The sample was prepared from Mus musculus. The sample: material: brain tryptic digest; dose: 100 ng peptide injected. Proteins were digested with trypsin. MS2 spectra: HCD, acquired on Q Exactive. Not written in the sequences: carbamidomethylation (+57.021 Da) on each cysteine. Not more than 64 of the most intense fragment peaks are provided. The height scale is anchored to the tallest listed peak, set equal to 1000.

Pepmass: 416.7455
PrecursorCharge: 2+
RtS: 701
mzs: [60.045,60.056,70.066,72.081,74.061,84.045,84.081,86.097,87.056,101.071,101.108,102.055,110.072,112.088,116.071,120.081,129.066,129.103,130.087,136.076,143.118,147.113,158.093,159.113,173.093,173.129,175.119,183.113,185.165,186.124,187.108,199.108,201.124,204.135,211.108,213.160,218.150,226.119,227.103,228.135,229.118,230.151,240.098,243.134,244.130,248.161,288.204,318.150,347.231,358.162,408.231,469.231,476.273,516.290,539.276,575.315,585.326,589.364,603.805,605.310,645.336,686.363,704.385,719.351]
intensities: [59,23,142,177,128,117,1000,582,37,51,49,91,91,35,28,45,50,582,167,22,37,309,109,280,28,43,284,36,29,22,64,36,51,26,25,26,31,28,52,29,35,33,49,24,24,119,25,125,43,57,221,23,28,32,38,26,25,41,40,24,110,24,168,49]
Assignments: 72.081 [imm(V)] | 74.061 [imm(T)] | 84.045 [imm(E-H2O)] | 84.081 [imm(K-NH3)] | 86.097 [imm(L/I)] | 101.108 [a1] | 102.055 [imm(E)] | 129.103 [y1-H2O] | 130.087 [y1-NH3] | 147.113 [y1] | 226.119 [b2-H2O] | 227.103 [b2-NH3] | 230.151 [y2-H2O] | 244.130 [b2] | 248.161 [y2] | 347.231 [y3] | 358.162 [int DIE] | 408.231 [prec-NH3++] | 469.231 [b4-NH3] | 476.273 [y4] | 585.326 [b5] | 589.364 [y5] | 704.385 [y6]
Ranking:
- KDIEVTK: 0.99
Mass error: +7.5 ppm; Share of listed intensity explained: 63%; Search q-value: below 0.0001; Observed mass: 831.476 Da